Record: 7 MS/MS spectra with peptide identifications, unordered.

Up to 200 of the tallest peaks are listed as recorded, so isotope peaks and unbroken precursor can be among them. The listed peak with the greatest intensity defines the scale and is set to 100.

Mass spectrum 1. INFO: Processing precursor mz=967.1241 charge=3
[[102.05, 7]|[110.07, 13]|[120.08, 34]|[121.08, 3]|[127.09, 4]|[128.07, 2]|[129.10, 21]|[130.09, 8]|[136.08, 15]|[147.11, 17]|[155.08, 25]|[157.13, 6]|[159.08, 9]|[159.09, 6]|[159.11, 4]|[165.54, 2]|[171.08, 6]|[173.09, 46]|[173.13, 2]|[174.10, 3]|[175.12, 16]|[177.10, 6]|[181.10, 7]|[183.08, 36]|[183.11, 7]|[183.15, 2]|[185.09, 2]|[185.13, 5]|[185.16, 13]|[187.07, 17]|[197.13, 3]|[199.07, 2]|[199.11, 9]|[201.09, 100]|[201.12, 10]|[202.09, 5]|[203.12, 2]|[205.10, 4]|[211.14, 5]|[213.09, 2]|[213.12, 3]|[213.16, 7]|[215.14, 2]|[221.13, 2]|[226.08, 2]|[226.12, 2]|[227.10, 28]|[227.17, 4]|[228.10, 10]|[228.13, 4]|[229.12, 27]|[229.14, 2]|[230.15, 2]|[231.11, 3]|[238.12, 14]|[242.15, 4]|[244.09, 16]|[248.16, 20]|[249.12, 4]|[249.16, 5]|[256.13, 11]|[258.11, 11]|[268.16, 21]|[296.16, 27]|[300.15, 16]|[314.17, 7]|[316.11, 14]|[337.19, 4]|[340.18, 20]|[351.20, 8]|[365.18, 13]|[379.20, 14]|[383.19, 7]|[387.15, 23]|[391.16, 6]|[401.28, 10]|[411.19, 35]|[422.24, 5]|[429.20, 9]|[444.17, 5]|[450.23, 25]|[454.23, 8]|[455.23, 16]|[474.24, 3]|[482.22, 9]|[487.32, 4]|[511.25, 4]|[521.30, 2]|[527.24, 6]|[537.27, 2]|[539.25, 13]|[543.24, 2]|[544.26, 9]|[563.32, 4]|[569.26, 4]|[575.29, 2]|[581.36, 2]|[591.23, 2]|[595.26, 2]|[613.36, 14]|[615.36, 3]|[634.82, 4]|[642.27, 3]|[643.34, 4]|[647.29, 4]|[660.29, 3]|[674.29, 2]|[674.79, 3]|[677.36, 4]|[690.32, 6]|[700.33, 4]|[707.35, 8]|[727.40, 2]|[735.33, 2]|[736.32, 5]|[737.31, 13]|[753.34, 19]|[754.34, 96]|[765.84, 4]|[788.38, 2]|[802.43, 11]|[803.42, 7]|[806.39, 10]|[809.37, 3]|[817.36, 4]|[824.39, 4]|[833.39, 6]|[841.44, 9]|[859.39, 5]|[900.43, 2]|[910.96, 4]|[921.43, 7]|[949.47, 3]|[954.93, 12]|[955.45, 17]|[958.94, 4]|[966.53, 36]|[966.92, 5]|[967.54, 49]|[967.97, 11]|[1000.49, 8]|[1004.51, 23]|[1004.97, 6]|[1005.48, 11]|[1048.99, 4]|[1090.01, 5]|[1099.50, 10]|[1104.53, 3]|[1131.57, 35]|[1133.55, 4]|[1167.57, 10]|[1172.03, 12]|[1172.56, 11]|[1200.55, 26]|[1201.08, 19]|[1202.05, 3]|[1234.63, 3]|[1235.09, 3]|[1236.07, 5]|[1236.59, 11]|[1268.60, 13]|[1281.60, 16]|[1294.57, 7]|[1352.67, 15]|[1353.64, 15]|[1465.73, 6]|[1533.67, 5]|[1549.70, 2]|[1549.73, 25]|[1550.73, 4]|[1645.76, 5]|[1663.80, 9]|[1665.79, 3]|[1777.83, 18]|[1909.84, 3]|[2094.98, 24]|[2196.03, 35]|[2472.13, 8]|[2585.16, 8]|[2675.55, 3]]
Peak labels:
147.11 y1
248.16 y2
379.20 y3
450.23 y4
563.32 y5
677.36 y6
806.39 y7
921.43 y8
1131.57 y10
1268.60 y11
634.82 y11++
1549.73 y14
1777.83 y16
954.93 y17++
2094.98 y19
2196.03 y20
1172.03 y21++
1200.55 y22++
1236.07 y23++
900.43 y25+++
201.09 b2
314.17 b3
429.20 b4
129.10 y1-H2O
130.09 y1-NH3
230.15 y2-H2O
181.10 y3-H2O++
788.38 y7-H2O
1090.01 y20-NH3++
183.08 b2-H2O
296.16 b3-H2O
411.19 b4-H2O
482.22 b5-H2O
539.25 b6-H2O
102.05 a1
173.09 a2
157.13 AI-CO internal
159.08 DA-CO internal
183.15 PI-CO internal
185.13 AI internal
187.07 DA internal
201.12 ID-CO internal
203.12 VM-CO internal
211.14 PI internal
221.13 FT-CO internal
226.08 EN-H2O internal
228.13 NI internal
229.12 ID internal
231.11 VM internal
244.09 EN internal
249.12 FT internal
300.15 AID internal
391.16 DAGF internal
569.26 PIDEN internal
110.07 H immonium
120.08 F immonium
121.08 F immonium isotope
174.10 a2 isotope
202.09 b2 isotope
1550.73 y14 isotope
Sequences that fit:
  EAIDAGFTSVMIDGSHHPIDENIAMTK (confidence 0.99)
Explained intensity: 45%; Order not shown by the fragments: E1-A2, S9-V10, I12-D13, G14-H16, P18-I19

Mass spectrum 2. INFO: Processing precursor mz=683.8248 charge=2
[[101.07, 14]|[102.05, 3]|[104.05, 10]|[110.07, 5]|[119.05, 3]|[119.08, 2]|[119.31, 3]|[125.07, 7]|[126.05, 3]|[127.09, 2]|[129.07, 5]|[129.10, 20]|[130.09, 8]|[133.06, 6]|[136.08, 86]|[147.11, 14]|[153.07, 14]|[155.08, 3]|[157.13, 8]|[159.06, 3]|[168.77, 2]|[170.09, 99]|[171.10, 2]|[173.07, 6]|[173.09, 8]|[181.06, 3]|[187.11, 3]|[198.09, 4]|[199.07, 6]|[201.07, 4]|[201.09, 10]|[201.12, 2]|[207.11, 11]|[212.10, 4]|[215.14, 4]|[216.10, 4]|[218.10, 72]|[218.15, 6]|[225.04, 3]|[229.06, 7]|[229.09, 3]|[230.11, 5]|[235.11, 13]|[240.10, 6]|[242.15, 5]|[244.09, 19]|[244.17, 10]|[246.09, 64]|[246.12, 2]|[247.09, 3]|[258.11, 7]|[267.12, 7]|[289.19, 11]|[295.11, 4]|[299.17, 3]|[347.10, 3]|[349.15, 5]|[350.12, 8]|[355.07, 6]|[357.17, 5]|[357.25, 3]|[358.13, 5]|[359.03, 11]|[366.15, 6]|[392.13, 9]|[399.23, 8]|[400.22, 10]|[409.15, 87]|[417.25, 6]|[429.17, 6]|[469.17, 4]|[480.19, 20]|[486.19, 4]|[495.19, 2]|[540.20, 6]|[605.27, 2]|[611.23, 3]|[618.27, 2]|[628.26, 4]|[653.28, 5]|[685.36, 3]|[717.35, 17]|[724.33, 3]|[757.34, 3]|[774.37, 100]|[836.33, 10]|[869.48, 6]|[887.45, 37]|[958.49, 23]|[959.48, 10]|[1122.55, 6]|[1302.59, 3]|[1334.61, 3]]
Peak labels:
147.11 y1
218.15 y2
289.19 y3
417.25 y4
717.35 y7
774.37 y8
887.45 y9
958.49 y10
246.09 b2
409.15 b3
480.19 b4
129.10 y1-H2O
130.09 y1-NH3
201.12 y2-NH3
399.23 y4-H2O
400.22 y4-NH3
757.34 y8-NH3
229.06 b2-NH3
392.13 b3-NH3
218.10 a2
207.11 YA-CO internal
216.10 NE-CO internal
229.09 GGN internal
230.11 EQ-CO internal
235.11 YA internal
240.10 EQ-H2O internal
242.15 AIG internal
244.09 NE internal
258.11 EQ internal
267.12 MY-CO internal
295.11 MY internal
299.17 AIGG internal
358.13 GGNE internal
366.15 MYA internal
429.17 GNEQ internal
101.07 Q immonium
102.05 E immonium
104.05 M immonium
136.08 Y immonium
247.09 b2 isotope
Sequences that fit:
  NMYAIGGNEQAAK (confidence 0.99)
Explained intensity: 68%; Order not shown by the fragments: N1-M2, G7-E9

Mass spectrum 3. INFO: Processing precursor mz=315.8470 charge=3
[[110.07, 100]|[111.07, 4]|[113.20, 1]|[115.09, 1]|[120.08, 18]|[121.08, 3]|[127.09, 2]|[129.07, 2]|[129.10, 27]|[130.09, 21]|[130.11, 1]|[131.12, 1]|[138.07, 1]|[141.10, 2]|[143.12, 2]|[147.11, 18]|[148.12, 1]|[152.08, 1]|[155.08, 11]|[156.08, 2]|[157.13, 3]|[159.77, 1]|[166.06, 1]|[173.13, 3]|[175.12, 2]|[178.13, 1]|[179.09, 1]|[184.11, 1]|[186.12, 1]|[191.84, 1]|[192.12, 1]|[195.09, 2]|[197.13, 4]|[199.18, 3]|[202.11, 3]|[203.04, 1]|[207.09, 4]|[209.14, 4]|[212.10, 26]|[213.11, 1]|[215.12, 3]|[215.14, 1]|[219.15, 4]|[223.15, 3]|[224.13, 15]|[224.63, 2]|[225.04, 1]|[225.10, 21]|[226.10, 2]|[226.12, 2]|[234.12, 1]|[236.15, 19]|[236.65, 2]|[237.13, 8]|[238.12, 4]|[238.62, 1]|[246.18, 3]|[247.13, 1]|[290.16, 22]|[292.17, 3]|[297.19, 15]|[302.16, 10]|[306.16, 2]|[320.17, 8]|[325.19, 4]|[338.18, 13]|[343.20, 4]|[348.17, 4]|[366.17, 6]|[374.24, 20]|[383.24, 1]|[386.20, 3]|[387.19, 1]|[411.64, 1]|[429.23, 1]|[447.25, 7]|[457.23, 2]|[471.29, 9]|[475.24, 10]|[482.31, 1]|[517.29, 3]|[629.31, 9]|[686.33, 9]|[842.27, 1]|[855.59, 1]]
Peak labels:
147.11 y1
374.24 y4
471.29 y5
236.15 y5++
225.10 b2
338.18 b3
475.24 b4
238.12 b4++
629.31 b6
686.33 b7
129.10 y1-H2O
130.09 y1-NH3
207.09 b2-H2O
320.17 b3-H2O
457.23 b4-H2O
306.16 b6-H2O++
447.25 a4
127.09 PG-CO internal
155.08 PG internal
212.10 PGG internal
325.19 PGGL internal
110.07 H immonium
111.07 H immonium isotope
130.11 y1-H2O isotope
148.12 y1 isotope
213.11 PGG internal isotope
226.10 b2 isotope
236.65 y5++ isotope
238.62 b4++ isotope
Sequences that fit:
  HSLHPGGLK (confidence 0.99)
Explained intensity: 66%; Order not shown by the fragments: H1-S2

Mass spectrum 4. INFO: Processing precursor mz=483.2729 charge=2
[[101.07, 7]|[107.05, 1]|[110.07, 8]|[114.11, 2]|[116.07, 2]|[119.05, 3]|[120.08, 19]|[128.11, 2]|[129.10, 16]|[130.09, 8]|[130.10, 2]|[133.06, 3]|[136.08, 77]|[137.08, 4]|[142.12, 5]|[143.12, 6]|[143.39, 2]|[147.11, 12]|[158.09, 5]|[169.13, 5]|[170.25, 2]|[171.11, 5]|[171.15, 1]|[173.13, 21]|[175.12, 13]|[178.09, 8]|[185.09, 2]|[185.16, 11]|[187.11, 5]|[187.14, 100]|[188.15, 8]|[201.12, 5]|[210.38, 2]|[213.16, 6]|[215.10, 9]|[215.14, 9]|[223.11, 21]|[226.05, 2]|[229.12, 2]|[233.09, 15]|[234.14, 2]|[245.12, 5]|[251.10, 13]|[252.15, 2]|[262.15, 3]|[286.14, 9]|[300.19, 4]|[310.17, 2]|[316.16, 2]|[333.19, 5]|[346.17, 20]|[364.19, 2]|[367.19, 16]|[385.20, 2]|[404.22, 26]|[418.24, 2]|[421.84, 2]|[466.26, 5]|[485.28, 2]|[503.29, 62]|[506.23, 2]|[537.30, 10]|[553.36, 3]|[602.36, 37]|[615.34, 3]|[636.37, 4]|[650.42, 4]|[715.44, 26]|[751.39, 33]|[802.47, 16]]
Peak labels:
175.12 y1
262.15 y2
333.19 y3
404.22 y4
503.29 y5
252.15 y5++
602.36 y6
715.44 y7
802.47 y8
251.10 b2
364.19 b3
158.09 y1-NH3
245.12 y2-NH3
316.16 y3-NH3
485.28 y5-H2O
233.09 b2-H2O
346.17 b3-H2O
615.34 b6-H2O
223.11 a2
143.12 VA-CO internal
171.11 VA internal
173.13 SL-CO internal
185.16 LV-CO internal
201.12 SL internal
213.16 LV internal
300.19 SLV internal
136.08 Y immonium
137.08 Y immonium isotope
Sequences that fit:
  YSLVVAASR (confidence 0.99)
Explained intensity: 55%; Order not shown by the fragments: none

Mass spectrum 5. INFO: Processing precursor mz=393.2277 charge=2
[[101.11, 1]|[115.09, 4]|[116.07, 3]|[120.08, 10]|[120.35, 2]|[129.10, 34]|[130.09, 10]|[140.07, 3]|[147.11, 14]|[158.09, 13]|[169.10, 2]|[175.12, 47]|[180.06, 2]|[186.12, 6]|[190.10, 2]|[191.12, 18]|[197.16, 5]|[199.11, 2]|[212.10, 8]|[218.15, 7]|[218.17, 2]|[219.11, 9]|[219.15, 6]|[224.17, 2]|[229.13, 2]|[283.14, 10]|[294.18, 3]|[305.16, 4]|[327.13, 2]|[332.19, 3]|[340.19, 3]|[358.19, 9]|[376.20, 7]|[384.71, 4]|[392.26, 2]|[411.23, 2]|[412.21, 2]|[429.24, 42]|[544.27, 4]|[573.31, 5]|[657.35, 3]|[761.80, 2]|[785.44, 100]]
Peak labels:
147.11 y1
218.15 y2
332.19 y3
429.24 y4
544.27 y5
657.35 y6
129.10 y1-H2O
130.09 y1-NH3
411.23 y4-H2O
412.21 y4-NH3
224.17 b2-H2O
340.19 b3-NH3
101.11 a1
384.71 parent-NH3++
283.14 PNA internal
327.13 DPN internal
Sequences that fit:
  KLDPNAK (confidence 0.98)
Explained intensity: 34%; Order not shown by the fragments: none

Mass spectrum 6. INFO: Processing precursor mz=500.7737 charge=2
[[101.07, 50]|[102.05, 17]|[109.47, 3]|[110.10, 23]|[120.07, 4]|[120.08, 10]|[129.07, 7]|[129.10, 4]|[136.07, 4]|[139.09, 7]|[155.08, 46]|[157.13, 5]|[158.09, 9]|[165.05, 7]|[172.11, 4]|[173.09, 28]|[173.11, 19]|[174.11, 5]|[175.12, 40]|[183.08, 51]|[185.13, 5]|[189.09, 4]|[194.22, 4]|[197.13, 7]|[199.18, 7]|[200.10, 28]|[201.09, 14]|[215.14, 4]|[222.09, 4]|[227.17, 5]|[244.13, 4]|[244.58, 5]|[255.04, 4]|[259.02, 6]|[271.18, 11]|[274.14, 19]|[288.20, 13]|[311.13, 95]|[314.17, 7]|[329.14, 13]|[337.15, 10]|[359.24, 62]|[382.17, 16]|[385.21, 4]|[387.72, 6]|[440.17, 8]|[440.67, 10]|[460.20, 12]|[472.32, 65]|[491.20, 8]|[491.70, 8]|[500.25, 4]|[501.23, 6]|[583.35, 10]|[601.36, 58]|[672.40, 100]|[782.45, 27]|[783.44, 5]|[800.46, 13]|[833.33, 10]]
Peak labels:
175.12 y1
288.20 y2
359.24 y3
472.32 y4
601.36 y5
672.40 y6
800.46 y7
201.09 b2
329.14 b3
158.09 y1-NH3
271.18 y2-NH3
583.35 y5-H2O
782.45 y7-H2O
783.44 y7-NH3
183.08 b2-H2O
311.13 b3-H2O
382.17 b4-H2O
102.05 a1
173.09 a2
157.13 LA-CO internal
172.11 AQ-CO internal
185.13 LA internal
200.10 AQ internal
314.17 AEL internal
385.21 AELA internal
101.07 Q immonium
Sequences that fit:
  EAQAELALR (confidence 0.99)
Explained intensity: 72%; Order not shown by the fragments: E1-A2

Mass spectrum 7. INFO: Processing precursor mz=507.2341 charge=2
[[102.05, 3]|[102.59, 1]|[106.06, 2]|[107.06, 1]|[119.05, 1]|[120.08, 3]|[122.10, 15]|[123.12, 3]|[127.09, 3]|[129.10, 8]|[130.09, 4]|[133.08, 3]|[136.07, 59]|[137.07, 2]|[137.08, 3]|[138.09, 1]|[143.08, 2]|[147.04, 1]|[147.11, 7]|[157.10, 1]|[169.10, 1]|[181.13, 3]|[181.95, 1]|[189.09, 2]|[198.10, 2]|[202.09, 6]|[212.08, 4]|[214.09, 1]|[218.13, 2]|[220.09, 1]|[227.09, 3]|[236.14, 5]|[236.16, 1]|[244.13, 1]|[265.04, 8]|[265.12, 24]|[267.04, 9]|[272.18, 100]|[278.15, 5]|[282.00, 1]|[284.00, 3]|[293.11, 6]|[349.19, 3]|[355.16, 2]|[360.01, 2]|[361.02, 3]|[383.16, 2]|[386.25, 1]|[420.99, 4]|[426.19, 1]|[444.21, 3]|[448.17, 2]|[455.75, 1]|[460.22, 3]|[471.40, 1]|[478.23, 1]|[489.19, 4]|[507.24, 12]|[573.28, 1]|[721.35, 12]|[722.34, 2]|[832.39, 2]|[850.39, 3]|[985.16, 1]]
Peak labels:
147.11 y1
278.15 y2
349.19 y3
478.23 y4
721.35 y7
850.39 y8
293.11 b2
129.10 y1-H2O
130.09 y1-NH3
460.22 y4-H2O
832.39 y8-H2O
265.12 a2
244.13 SGV internal
102.05 E immonium
136.07 Y immonium
137.08 Y immonium isotope
Sequences that fit:
  YESGVEAMK (confidence 0.95)
Explained intensity: 38%; Order not shown by the fragments: S3-V5

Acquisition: Digest: trypsin. For these measurements the instrument was Q Exactive. These are deconvoluted peaks, so an ion of higher charge, the precursor included, can appear at its 1+ m/z.